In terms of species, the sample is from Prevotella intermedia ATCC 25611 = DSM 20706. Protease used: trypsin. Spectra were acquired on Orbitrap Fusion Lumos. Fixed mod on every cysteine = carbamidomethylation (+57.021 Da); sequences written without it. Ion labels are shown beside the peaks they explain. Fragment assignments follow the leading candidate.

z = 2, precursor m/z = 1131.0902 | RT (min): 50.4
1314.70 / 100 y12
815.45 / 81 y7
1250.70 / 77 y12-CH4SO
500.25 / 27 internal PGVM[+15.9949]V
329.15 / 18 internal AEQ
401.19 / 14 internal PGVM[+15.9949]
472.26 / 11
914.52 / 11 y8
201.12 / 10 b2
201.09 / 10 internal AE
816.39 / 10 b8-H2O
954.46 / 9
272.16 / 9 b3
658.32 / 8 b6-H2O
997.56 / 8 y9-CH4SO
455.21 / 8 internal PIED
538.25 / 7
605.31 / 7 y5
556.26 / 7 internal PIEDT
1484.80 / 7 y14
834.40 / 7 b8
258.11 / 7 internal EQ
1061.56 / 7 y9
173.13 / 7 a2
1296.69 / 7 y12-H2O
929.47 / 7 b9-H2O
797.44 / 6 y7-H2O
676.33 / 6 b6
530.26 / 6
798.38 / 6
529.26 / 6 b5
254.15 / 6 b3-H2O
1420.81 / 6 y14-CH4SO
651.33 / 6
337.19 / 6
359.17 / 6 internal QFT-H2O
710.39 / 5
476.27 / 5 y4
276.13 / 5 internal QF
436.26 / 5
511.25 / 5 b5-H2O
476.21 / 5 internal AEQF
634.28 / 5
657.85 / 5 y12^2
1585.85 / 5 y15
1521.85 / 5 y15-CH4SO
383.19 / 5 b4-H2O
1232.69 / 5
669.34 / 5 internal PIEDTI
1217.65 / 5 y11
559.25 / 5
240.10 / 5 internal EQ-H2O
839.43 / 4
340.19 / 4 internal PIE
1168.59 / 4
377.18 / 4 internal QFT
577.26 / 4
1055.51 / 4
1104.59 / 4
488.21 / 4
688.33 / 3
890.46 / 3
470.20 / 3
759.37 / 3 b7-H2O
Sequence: TVAEQFTGIPGVM[+15.9949]VPIEDTIK, probability 99%
Modified residues: oxidation on M13
Formula: C101H165N23O33S
Calculated mass: 2260.1661 Da
Precursor mass error: -0.1 ppm
Share of listed intensity explained: 84%
Bonds covered: 13 of 20
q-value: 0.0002
From protein: ATP synthase subunit beta (atpD, A0A0H5B424)
Residues: 448-468
Precursor neutral mass: 2260.166 Da
Specificity: one end was not made by the enzyme